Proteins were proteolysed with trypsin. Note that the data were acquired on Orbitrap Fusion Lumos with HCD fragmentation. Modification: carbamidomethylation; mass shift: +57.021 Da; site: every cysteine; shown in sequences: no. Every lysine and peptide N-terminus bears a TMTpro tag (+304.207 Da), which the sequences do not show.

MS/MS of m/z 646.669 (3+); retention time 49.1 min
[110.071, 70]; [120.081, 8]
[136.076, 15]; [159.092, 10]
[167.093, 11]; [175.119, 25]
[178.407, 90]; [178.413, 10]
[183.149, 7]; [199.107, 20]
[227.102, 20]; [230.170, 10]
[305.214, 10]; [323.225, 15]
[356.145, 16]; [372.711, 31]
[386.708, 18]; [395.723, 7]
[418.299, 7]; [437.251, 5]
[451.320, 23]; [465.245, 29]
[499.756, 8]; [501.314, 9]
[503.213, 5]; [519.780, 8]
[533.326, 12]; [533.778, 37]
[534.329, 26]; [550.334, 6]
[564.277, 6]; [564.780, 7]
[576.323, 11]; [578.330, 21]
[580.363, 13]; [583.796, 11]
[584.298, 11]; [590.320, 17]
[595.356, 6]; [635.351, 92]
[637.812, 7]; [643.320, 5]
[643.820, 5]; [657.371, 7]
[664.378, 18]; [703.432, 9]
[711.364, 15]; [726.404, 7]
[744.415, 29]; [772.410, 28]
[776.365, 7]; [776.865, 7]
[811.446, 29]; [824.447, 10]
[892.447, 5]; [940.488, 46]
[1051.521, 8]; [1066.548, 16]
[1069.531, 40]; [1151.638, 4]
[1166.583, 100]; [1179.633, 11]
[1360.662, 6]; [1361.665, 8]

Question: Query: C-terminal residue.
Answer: Arginine [R].

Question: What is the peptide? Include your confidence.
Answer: CLGHPEEFYNLVR
Probability: 0.99

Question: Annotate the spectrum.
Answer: 110.071 is H immonium, 120.081 is F immonium, 136.076 is Y immonium, 175.119 is y_1, 199.107 is internal-PE-CO, 227.102 is internal-PE, 305.214 is whole tag, 356.145 is internal-PEE, 386.708 is b_4++, 437.251 is a_1, 465.245 is b_1, 499.756 is b_6++, 501.314 is y_4, 503.213 is internal-PEEF, 550.334 is a_2, 564.277 is b_7++, 564.780 is b_7++ iso1, 578.330 is b_2, 583.796 is y_9++, 584.298 is y_9++ iso1, 635.351 is b_3, 637.812 is b_8++, 643.320 is y_10-H2O++, 643.820 is y_10-H2O++ iso1, 664.378 is y_5, 744.415 is a_4, 772.410 is b_4, 776.365 is b_10++, 776.865 is b_10++ iso1, 811.446 is y_6, 940.488 is y_7, 1051.521 is y_8-H2O, 1069.531 is y_8, 1166.583 is y_9, 1360.662 is y_11, 1361.665 is y_11 iso1

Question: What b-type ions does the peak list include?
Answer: b1, b2, b3, b4, b6, b7, b8 and b10.

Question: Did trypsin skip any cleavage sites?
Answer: None were missed.